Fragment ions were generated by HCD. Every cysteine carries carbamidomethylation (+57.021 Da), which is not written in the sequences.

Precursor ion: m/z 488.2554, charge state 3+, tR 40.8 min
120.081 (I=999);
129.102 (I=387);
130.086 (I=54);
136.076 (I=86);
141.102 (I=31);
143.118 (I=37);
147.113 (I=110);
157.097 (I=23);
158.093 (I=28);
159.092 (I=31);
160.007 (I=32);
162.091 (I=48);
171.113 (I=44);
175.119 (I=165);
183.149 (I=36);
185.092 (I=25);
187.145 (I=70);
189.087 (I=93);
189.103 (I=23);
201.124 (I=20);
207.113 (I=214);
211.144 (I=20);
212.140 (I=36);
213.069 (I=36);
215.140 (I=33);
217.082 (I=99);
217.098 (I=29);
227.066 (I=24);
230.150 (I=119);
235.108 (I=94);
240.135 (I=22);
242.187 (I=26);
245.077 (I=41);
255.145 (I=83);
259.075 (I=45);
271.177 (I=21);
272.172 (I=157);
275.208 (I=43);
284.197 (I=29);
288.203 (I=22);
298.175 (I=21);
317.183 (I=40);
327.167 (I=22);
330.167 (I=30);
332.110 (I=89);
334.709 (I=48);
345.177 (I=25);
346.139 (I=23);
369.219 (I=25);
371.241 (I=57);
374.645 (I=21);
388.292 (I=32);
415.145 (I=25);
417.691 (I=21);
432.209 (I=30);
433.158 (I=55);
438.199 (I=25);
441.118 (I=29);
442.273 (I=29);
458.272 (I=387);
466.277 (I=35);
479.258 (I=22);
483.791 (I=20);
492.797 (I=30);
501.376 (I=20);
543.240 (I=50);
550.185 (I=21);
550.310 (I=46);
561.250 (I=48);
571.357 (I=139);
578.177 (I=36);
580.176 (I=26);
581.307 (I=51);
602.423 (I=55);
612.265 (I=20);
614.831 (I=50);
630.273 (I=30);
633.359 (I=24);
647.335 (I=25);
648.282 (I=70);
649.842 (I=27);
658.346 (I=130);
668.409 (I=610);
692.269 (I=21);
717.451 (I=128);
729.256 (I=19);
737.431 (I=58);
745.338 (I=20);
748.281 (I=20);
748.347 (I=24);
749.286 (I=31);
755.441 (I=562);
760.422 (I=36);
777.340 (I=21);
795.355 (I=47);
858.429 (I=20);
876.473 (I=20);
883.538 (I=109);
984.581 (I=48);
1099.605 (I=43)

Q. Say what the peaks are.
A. 120.081: imm. F, 157.097: internal-SP-CO, 158.093: y(1)-NH3, 175.119: y(1), 183.149: internal-PL-CO, 185.092: internal-SP, 189.087: internal-SE-CO, 201.124: internal-LS, 207.113: a(2), 211.144: internal-PL, 212.140: internal-TK-H2O, 217.082: internal-SE, 217.098: b(2)-H2O, 227.066: internal-ED-H2O, 230.150: internal-TK, 235.108: b(2), 245.077: internal-ED, 255.145: y(2)-NH3, 272.172: y(2), 298.175: internal-SPL, 317.183: internal-TKS, 327.167: internal-DTK-H2O, 332.110: internal-SED, 334.709: y(6)++, 345.177: internal-DTK, 346.139: b(3)-H2O, 369.219: y(7)-H2O++, 371.241: y(3), 432.209: internal-DTKS, 433.158: internal-SEDT, 442.273: y(8)++, 458.272: y(4), 483.791: y(9)-H2O++, 492.797: y(9)++, 550.310: y(10)++, 571.357: y(5), 614.831: y(11)++, 658.346: y(12)++, 668.409: y(6), 737.431: y(7)-H2O, 755.441: y(7), 777.340: b(7)-H2O, 795.355: b(7), 883.538: y(8), 984.581: y(9), 1099.605: y(10)

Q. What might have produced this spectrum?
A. FSEDTKSPLSVPR
Posterior probability: 99%

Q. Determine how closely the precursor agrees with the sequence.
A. Theoretical m/z 488.2561; mass error -1.4 ppm.

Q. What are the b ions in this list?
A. b2 and b7.

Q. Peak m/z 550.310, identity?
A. m/z 550.310 corresponds to y(10)++, i.e. the last 10 residues (DTKSPLSVPR), charge 2+.